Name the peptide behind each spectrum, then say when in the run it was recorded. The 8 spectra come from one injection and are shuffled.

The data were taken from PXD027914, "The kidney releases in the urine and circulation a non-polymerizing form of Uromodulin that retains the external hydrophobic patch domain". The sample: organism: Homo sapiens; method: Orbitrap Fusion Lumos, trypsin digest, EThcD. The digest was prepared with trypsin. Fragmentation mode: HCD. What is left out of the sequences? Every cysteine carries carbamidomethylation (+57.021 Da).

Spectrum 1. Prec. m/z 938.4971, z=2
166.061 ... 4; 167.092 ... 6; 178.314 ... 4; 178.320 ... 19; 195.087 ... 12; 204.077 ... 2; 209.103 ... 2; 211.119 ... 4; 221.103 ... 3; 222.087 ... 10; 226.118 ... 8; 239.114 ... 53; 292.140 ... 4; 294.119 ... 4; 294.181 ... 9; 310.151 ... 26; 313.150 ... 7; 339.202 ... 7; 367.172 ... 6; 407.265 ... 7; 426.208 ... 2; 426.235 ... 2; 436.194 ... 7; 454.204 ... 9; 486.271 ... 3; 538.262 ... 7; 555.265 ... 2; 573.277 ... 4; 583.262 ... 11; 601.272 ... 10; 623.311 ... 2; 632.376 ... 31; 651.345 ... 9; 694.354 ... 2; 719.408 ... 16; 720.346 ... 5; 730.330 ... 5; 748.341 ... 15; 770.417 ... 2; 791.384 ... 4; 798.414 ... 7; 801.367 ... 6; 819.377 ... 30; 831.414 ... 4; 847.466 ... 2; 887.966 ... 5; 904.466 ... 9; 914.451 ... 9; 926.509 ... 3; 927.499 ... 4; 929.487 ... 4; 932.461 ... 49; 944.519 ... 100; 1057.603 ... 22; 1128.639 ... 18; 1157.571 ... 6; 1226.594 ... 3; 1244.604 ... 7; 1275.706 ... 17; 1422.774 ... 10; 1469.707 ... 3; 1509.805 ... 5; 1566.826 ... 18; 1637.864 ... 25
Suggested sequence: THAGSFFALPQSPQLFK, probability 0.90
Explained peaks:
294.181  y2
407.265  y3
632.376  y5
719.408  y6
847.466  y7
944.519  y8
1057.603  y9
1128.639  y10
1275.706  y11
1422.774  y12
1509.805  y13
1566.826  y14
1637.864  y15
887.966  y16^2
239.114  b2
310.151  b3
367.172  b4
454.204  b5
601.272  b6
748.341  b7
819.377  b8
932.461  b9
1157.571  b11
1244.604  b12
1469.707  b14
926.509  y8-18
927.499  y8-17
221.103  b2-18
292.140  b3-18
436.194  b5-18
583.262  b6-18
730.330  b7-18
801.367  b8-18
914.451  b9-18
1226.594  b12-18
211.119  a2
426.208  a5
573.277  a6
720.346  a7
791.384  a8
904.466  a9
929.487  prec-18^2
209.103  internal-HA
226.118  internal-PQ
313.150  internal-PQS
339.202  internal-LPQ
426.235  internal-LPQS
486.271  internal-PQLF
538.262  internal-PQSPQ
651.345  internal-PQSPQL
Retention time: 109.0 min

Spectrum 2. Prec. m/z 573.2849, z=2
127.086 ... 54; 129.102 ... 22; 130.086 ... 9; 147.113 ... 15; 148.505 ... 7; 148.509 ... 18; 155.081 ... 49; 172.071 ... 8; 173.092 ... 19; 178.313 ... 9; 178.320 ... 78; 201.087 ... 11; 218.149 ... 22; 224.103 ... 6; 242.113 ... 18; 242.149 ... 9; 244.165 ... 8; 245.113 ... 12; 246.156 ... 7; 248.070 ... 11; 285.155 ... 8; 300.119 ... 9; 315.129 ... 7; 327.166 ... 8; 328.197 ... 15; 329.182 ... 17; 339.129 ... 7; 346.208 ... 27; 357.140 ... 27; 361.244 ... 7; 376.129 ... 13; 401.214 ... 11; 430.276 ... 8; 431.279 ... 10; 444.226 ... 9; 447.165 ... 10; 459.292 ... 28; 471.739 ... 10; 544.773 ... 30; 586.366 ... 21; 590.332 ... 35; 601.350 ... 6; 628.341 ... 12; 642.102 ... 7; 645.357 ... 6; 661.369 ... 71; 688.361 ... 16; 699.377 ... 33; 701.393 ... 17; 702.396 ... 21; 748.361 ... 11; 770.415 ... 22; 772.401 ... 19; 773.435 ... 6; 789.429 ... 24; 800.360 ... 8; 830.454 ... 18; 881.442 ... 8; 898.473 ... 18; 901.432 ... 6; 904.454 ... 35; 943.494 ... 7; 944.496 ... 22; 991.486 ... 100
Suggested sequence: GPSDQAMLQAK, probability 0.99
Explained peaks:
147.113  y1
218.149  y2
346.208  y3
459.292  y4
590.332  y5
661.369  y6
789.429  y7
904.454  y8
991.486  y9
544.773  y10^2
155.081  b2
242.113  b3
357.140  b4
800.360  b8
129.102  y1-18
130.086  y1-17
328.197  y3-18
329.182  y3-17
772.401  y7-17
224.103  b3-18
339.129  b4-18
127.086  a2
242.149  internal-LQ
300.119  internal-PSD
444.226  internal-QAML
Probably mixed in: AENGADGVALAR/2 at m/z 572.29, with b2 201.087, y2 246.156, b3 315.129, y4 430.276, y6 586.366, y7 701.393, y10 943.494
Retention time: 26.1 min

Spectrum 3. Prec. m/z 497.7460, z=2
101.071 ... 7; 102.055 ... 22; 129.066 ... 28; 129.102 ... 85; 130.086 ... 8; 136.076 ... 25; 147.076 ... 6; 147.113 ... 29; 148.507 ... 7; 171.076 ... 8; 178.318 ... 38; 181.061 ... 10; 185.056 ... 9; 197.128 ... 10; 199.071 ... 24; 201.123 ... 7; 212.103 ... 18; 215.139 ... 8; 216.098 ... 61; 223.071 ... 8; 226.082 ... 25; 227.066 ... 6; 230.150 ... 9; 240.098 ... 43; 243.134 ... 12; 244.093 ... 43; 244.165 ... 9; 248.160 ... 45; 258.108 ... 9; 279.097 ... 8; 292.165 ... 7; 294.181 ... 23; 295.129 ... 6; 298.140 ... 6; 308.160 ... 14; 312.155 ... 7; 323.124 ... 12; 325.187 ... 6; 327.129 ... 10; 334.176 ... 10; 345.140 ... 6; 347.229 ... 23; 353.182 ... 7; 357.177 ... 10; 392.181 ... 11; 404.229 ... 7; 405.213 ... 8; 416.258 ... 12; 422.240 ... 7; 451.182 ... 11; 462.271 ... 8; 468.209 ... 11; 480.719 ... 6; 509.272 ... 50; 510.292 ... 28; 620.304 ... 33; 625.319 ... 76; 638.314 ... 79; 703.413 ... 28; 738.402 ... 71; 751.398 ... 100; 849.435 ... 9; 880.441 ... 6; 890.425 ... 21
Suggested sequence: NEIESQFK, probability 0.99
Explained peaks:
147.113  y1
294.181  y2
422.240  y3
509.272  y4
638.314  y5
751.398  y6
880.441  y7
244.093  b2
357.177  b3
129.102  y1-18
130.086  y1-17
404.229  y3-18
405.213  y3-17
620.304  y5-18
226.082  b2-18
227.066  b2-17
468.209  b4-18
216.098  a2
327.129  internal-ESQ-18
345.140  internal-ESQ
101.071  Imm-Q
102.055  Imm-E
Retention time: 27.3 min

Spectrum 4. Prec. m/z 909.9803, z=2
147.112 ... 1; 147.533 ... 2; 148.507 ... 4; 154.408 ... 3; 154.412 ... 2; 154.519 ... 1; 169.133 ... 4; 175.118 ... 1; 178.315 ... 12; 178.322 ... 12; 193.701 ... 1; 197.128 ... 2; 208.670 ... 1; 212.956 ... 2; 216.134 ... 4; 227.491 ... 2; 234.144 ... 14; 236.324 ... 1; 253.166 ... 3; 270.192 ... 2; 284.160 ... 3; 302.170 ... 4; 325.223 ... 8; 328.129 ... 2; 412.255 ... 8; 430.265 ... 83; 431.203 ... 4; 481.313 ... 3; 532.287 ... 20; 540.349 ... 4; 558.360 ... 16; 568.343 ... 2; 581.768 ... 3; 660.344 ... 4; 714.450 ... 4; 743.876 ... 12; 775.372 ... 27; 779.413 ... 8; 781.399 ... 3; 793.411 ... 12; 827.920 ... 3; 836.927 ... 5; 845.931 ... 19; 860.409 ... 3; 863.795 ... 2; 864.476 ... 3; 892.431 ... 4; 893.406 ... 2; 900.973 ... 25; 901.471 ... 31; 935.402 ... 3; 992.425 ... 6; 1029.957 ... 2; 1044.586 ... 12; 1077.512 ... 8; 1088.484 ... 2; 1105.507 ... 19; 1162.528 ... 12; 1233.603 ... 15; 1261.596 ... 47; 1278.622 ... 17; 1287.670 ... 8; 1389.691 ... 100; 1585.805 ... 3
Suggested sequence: IRFDQDCGIGVKPVSK, probability 0.98
Explained peaks:
147.112  y1
234.144  y2
430.265  y4
558.360  y5
714.450  y7
1044.586  y10
1287.670  y12
270.192  b2
532.287  b4
660.344  b5
775.372  b6
935.402  b7
992.425  b8
1105.507  b9
1162.528  b10
581.768  b10^2
1261.596  b11
1389.691  b12
743.876  b13^2
1585.805  b14
793.411  b14^2
836.927  b15^2
216.134  y2-18
412.255  y4-18
540.349  y5-18
253.166  b2-17
1088.484  b9-17
827.920  b15-18^2
1077.512  a9
1233.603  a11
900.973  prec-18^2
901.471  prec-17^2
169.133  internal-PV-28
197.128  internal-PV
284.160  internal-PVS
325.223  internal-VKP
Retention time: 49.3 min

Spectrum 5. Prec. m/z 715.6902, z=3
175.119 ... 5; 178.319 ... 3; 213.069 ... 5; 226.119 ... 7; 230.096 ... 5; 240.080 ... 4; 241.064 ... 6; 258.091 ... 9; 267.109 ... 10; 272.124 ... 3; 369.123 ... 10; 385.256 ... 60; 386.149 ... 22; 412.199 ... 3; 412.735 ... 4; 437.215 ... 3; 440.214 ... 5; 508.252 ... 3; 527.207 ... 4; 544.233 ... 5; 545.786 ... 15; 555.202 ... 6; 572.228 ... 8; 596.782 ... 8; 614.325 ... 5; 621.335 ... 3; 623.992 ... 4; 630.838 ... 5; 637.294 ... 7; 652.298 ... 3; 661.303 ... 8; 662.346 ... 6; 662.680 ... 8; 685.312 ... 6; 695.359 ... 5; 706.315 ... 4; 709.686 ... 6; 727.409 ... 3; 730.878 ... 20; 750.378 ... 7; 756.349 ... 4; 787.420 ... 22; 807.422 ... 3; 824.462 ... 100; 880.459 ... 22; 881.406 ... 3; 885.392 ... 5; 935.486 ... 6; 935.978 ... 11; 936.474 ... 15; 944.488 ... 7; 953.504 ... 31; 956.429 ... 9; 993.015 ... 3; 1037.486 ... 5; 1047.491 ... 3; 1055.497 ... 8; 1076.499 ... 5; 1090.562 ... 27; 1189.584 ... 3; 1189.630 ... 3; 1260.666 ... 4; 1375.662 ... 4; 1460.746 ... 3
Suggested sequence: CPQWLAEAVHEPLNDPLR, probability 0.99
Explained peaks:
175.119  y1
385.256  y3
614.325  y5
727.409  y6
824.462  y7
412.735  y7^2
953.504  y8
1090.562  y9
545.786  y9^2
1189.630  y10
1260.666  y11
630.838  y11^2
695.359  y12^2
1460.746  y13
730.878  y13^2
787.420  y14^2
880.459  y15^2
944.488  y16^2
993.015  y17^2
662.346  y17^3
258.091  b2
386.149  b3
572.228  b4
685.312  b5
756.349  b6
885.392  b7
956.429  b8
1055.497  b9
596.782  b10^2
661.303  b11^2
935.486  y8-18
936.474  y8-17
935.978  y16-17^2
240.080  b2-18
369.123  b3-17
555.202  b4-17
1037.486  b9-18
652.298  b11-18^2
230.096  a2
544.233  a4
709.686  prec-18^3
226.119  internal-PQ
267.109  internal-HE
272.124  internal-AEA
412.199  internal-PQW
437.215  internal-EAVH
440.214  internal-PLND
662.680  y17^3+i
Retention time: 108.9 min

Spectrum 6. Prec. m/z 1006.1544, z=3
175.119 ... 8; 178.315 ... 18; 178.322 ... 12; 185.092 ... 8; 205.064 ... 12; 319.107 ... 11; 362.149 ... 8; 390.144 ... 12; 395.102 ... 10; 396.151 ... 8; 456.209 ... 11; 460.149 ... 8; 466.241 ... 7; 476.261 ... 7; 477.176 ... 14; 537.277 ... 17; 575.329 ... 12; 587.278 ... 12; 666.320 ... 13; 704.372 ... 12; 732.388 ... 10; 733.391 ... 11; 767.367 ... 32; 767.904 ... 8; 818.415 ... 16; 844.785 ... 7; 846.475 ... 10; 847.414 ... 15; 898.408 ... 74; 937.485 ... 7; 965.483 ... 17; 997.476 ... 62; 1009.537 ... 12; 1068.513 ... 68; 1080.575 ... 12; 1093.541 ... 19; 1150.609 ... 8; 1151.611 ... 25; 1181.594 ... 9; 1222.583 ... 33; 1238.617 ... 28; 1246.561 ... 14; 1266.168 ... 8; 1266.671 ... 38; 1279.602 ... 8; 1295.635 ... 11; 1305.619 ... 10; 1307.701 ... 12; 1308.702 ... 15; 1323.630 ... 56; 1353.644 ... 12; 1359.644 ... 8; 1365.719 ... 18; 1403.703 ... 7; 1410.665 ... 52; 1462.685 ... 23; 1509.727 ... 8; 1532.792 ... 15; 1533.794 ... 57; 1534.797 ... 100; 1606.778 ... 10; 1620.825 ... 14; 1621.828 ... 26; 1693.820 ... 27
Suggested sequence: GRYVVENFQETPSVGDGLAVMTEAYQR, probability 0.99
Explained peaks:
175.119  y1
466.241  y3
537.277  y4
666.320  y5
767.367  y6
898.408  y7
997.476  y8
1068.513  y9
1181.594  y10
1238.617  y11
1353.644  y12
1410.665  y13
1509.727  y14
1693.820  y16
847.414  y16^2
476.261  b4
575.329  b5
704.372  b6
818.415  b7
965.483  b8
1093.541  b9
1222.583  b10
1323.630  b11
1606.778  b14
1305.619  b11-18
937.485  a8
1295.635  a11
185.092  internal-PS
456.209  internal-QETP
Probably mixed in: GM(ox)NASPEGVAAYLTENAGKL/2 at m/z 1004.99, with b2 205.064, b3 319.107, b4 390.144, b5 477.176, y7 732.388, y11 1150.609, y15 1532.792
Retention time: 123.8 min

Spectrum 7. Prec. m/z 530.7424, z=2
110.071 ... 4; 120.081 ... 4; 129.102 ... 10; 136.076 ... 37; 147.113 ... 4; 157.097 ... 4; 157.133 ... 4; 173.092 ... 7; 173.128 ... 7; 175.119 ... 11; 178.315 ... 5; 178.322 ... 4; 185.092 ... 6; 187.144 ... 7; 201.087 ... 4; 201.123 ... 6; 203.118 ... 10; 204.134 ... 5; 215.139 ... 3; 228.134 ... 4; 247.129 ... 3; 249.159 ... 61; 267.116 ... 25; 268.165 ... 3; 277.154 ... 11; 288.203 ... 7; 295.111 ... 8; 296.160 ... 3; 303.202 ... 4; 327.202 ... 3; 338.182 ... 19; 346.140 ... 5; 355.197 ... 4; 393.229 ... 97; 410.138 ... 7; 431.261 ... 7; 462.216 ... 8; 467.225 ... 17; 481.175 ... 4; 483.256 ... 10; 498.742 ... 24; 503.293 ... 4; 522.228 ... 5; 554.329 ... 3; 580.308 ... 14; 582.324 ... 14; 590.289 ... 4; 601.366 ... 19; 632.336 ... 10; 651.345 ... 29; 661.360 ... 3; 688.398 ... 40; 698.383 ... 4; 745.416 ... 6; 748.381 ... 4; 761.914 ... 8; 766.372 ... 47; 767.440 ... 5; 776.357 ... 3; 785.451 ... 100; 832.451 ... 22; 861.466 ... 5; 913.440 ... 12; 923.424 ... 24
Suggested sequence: M(ox)FDAIEYR, probability 0.95
Explained peaks:
175.119  y1
338.182  y2
467.225  y3
580.308  y4
651.345  y5
766.372  y6
913.440  y7
295.111  b2
410.138  b3
481.175  b4
346.140  b3-64
267.116  a2
498.742  prec-64^2
522.228  prec-17^2
120.081  Imm-F
136.076  Imm-Y
Probably mixed in: YLPSGIQVGK/2 at m/z 531.30, with y1 147.113, y2 204.134, b2 277.154, y3 303.202, y4 431.261, y6 601.366, y7 688.398, y8 785.451
Retention time: 52.6 min

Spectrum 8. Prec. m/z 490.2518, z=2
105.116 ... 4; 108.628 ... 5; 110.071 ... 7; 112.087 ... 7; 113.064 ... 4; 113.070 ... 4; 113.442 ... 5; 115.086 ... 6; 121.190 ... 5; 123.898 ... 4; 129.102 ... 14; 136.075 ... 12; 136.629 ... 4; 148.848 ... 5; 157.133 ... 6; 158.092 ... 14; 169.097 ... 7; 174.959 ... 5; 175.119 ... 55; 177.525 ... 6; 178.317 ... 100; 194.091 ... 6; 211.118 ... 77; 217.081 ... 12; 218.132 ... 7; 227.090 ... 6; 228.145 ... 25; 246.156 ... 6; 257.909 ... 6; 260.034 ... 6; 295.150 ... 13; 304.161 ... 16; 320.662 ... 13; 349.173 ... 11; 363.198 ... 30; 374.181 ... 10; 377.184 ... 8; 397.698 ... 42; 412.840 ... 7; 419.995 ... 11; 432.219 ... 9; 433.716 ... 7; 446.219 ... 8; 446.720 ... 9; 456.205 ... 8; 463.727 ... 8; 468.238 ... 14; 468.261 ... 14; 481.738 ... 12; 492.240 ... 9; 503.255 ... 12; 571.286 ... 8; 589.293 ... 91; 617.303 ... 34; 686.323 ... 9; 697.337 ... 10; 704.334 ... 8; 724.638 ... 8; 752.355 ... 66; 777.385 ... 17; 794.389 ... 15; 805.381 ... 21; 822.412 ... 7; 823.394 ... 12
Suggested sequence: ARYPESTR, probability 0.99
Explained peaks:
175.119  y1
363.198  y3
492.240  y4
589.293  y5
295.150  y5^2
752.355  y6
228.145  b2
617.303  b5
704.334  b6
805.381  b7
158.092  y1-17
571.286  y5-18
446.219  y7-17^2
211.118  b2-17
374.181  b3-17
686.323  b6-18
777.385  a7
481.738  prec-17^2
217.081  internal-ES
112.087  Imm-R-17
136.075  Imm-Y
Retention time: 2.1 min